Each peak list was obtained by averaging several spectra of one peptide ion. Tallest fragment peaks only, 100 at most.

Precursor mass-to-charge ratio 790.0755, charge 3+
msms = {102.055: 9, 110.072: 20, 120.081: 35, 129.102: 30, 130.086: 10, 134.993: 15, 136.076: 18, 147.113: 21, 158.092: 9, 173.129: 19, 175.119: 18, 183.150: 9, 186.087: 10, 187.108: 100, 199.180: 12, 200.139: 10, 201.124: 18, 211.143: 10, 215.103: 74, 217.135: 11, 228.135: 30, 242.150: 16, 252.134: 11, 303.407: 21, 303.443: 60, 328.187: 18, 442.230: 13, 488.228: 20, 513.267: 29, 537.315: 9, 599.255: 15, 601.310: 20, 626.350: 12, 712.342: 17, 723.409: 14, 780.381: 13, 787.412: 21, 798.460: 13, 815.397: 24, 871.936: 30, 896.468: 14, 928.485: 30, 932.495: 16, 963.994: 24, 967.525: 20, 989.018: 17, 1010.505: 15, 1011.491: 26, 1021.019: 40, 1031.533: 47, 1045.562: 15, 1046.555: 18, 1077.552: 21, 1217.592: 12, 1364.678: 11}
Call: DVINALIAGHFADPFSVLGM[+15.9949]HK (prob. 0.99)
Mods: oxidation on M20; Explained intensity: 71%
Fragment matches: 147.113 (y1) | 488.228 (y4) | 601.310 (y5) | 787.412 (y7) | 1031.533 (y9) | 1217.592 (y11) | 1364.678 (y12) | 815.397 (y15++) | 871.936 (y16++) | 928.485 (y17++) | 963.994 (y18++) | 1021.019 (y19++) | 1077.552 (y20++) | 215.103 (b2) | 328.187 (b3) | 442.230 (b4) | 513.267 (b5) | 626.350 (b6) | 129.102 (y1-H2O) | 130.086 (y1-NH3) | 537.315 (y5-CH4SO) | 723.409 (y7-CH4SO) | 967.525 (y9-CH4SO) | 896.468 (y17-CH4SO++) | 989.018 (y19-CH4SO++) | 1045.562 (y20-CH4SO++) | 932.495 (b18-NH3++) | 187.108 (a2) | 158.092 (internal NA-CO) | 186.087 (internal NA) | 200.139 (internal IN-CO) | 228.135 (internal IN) | 242.150 (internal IAG) | 110.072 (immonium H) | 120.081 (immonium F)

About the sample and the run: The material is from Escherichia coli. The spectra were recorded with HCD fragmentation.